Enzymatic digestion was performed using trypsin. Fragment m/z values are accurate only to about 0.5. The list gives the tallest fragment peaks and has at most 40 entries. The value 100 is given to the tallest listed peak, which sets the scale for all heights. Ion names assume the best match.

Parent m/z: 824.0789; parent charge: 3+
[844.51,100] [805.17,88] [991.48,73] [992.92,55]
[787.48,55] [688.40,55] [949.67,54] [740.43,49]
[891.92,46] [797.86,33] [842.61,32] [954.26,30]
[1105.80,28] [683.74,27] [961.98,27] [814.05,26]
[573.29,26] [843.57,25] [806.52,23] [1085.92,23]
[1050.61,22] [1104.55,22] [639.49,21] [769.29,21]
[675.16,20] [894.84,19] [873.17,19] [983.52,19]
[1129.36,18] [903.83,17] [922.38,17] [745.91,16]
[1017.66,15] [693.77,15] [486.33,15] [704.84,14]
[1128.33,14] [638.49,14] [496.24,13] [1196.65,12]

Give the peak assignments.
486.33 = y4, 573.29 = y5, 639.49 = b12-H2O 2+, 675.16 = b13-H2O 2+, 688.40 = y6, 740.43 = b14 2+, 787.48 = y7, 805.17 = b15-H2O 2+, 814.05 = b15 2+, 842.61 = b16 2+, 844.51 = y8, 891.92 = b17 2+, 903.83 = y17 2+, 949.67 = b18 2+, 991.48 = y9, 992.92 = b19 2+, 1050.61 = b20 2+, 1104.55 = y10

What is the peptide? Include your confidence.
K(+8)VSLNDGDPFTIALFGVDSDADR(+10) 0.99

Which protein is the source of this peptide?
Cell envelope-related transcriptional attenuator (NWMN_2211, A0A0H3KIE3), residues 60 to 82.

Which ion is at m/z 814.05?
The peak at m/z 814.05 is b15 2+: the first 15 residues (KVSLNDGDPFTIALF), charge 2+.

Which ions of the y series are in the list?
y4, y5, y6, y7, y8, y9, y10 and y17.